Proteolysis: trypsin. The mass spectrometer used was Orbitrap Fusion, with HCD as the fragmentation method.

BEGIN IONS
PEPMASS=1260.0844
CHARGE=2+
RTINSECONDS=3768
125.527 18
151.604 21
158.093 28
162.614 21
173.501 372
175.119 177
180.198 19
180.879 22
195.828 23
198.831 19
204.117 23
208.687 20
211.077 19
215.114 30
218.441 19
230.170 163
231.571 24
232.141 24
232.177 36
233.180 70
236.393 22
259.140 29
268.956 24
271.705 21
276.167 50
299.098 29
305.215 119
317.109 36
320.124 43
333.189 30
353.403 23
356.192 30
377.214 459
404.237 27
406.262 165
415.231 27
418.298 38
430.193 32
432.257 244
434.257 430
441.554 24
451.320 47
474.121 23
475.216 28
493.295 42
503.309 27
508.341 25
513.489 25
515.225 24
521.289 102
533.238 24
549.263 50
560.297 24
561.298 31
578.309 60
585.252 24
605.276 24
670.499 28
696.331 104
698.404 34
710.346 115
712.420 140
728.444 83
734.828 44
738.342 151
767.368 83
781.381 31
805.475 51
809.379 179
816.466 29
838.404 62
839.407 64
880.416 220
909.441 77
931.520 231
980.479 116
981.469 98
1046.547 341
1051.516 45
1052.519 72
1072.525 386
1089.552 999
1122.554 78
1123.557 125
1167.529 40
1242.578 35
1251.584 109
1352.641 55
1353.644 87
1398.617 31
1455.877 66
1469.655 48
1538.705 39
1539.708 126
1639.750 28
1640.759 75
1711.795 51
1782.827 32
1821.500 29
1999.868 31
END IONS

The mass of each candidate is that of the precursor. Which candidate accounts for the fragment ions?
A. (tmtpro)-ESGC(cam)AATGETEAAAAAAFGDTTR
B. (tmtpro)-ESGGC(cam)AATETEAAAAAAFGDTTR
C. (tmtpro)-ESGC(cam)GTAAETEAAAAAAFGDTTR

A: (tmtpro)-ESGC(cam)AATGETEAAAAAAFGDTTR. Matches among the b and y ions: 22 for A, 18 for B and 19 for C.

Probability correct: 99%
Fragment ions: y1-NH3 = 158.093, y1 = 175.119, y2-NH3 = 259.140, y2 = 276.167, whole tag = 305.215, FGD internal = 320.124, y3 = 377.214, a1 = 406.262, b1 = 434.257, y4-NH3 = 475.216, a2 = 493.295, b2 = 521.289, y5 = 549.263, b3-H2O = 560.297, b3 = 578.309, y6 = 696.331, a4 = 710.346, b4 = 738.342, y7 = 767.368, a5 = 781.381, b5 = 809.379, y8 = 838.404, y8 isotope = 839.407, b6 = 880.416, y9 = 909.441, y10 = 980.479, b7 = 981.469, y11 = 1051.516, y12 = 1122.554, b9 = 1167.529, y14 = 1352.641, y14 isotope = 1353.644, y16 = 1538.705, y17 = 1639.750